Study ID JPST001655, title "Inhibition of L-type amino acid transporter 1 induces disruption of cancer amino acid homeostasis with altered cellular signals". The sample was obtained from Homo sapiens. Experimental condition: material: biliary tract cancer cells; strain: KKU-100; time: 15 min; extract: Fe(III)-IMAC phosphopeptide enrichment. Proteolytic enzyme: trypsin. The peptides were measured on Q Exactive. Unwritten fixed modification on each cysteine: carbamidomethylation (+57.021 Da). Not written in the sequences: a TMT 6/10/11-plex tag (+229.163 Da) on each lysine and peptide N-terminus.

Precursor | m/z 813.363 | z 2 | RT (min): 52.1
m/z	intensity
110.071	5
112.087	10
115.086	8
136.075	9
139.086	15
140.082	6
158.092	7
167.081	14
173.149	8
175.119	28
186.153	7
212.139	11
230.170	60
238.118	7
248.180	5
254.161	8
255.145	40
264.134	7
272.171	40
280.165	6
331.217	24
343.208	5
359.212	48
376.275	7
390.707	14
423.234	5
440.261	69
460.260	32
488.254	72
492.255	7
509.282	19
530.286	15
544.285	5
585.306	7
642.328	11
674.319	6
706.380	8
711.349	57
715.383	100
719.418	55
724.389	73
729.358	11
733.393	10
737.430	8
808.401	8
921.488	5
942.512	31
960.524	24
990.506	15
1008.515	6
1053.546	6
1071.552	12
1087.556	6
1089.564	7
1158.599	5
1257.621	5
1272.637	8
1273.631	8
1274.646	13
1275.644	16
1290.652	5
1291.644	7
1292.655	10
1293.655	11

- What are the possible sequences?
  {"EEPGS[Phospho]PLS[Phospho]PAPR": 0.99}

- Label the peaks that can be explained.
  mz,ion
112.09,immonium R-NH3
158.09,y(1)-NH3
175.12,y(1)
230.17,whole tag
254.16,y(2)-H2O
255.15,y(2)-NH3
272.17,y(2)
331.22,a(1)
343.21,y(3)
359.21,b(1)
423.23,y(4)-NH3
440.26,y(4)
460.26,a(2)
488.25,b(2)
509.28,y(5)-H3PO4
585.31,b(3)
642.33,b(4)
711.35,b(5)-H3PO4
719.42,y(7)-H3PO4
808.40,b(6)-H3PO4
921.49,b(7)-H3PO4

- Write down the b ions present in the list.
  b1, b2, b3 and b4.

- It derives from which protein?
  MORF4 family associated protein 1 like 2 (MRFAP1L2, B2RBV5), residues 14 to 25.

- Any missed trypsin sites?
  No missed sites.

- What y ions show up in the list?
  y1, y2, y3 and y4.